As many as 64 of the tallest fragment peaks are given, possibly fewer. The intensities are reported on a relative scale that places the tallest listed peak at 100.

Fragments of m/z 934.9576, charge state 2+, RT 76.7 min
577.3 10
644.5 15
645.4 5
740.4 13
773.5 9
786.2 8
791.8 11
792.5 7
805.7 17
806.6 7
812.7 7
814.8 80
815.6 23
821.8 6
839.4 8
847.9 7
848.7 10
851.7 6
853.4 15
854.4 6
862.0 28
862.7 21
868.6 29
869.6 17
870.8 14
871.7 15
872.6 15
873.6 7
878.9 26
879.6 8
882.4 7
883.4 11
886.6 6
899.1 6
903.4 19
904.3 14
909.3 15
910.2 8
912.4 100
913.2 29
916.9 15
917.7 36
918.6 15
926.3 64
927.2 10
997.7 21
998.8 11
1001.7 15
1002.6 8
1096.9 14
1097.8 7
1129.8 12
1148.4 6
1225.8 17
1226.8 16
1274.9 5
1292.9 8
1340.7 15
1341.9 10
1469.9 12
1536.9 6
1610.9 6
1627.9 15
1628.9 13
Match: LKGTEDEVEKYS(fo)ESVK [60%]; alternatively LKGTEDEVEKYSES(fo)VK [30%]
From protein: Tropomyosin beta chain (TPM2, P07951) | Location: 50-65 | Species: Homo sapiens
Labelled peaks for the first candidate:
| m/z | ion |
|---|---|
| 577.3 | y5 |
| 644.5 | b6 |
| 645.4 | b6 M+1 |
| 740.4 | y6 |
| 773.5 | b7 |
| 786.2 | y13^2 |
| 812.7 | b14^2 |
| 814.8 | y14^2 |
| 851.7 | y7-NH3 |
| 868.6 | y7 |
| 869.6 | y7 M+1 |
| 872.6 | b8 |
| 873.6 | b8 M+1 |
| 878.9 | y15^2 |
| 926.3 | parent-H2O^2 |
| 997.7 | y8 |
| 998.8 | y8 M+1 |
| 1001.7 | b9 |
| 1002.6 | b9 M+1 |
| 1129.8 | b10 |
| 1225.8 | y10 |
| 1226.8 | y10 M+1 |
| 1274.9 | b11-H2O |
| 1292.9 | b11 |
| 1340.7 | y11 |
| 1341.9 | y11 M+1 |
| 1469.9 | y12 |
| 1536.9 | b13 |
| 1610.9 | y14-NH3 |
| 1627.9 | y14 |
| 1628.9 | y14 M+1 |

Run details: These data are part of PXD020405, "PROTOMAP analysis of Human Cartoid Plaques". This one is from Homo sapiens. The sample: material: carotid atherosclerotic plaque tissue; clinical group: carotid atherosclerosis; method: SDS-PAGE in-gel tryptic digest, label-free LC-MS/MS; fraction: gel band 14. Enzymatic digestion was performed using trypsin. Method used for fragmentation: CID. MS2 resolution: low (0.5 m/z tolerance).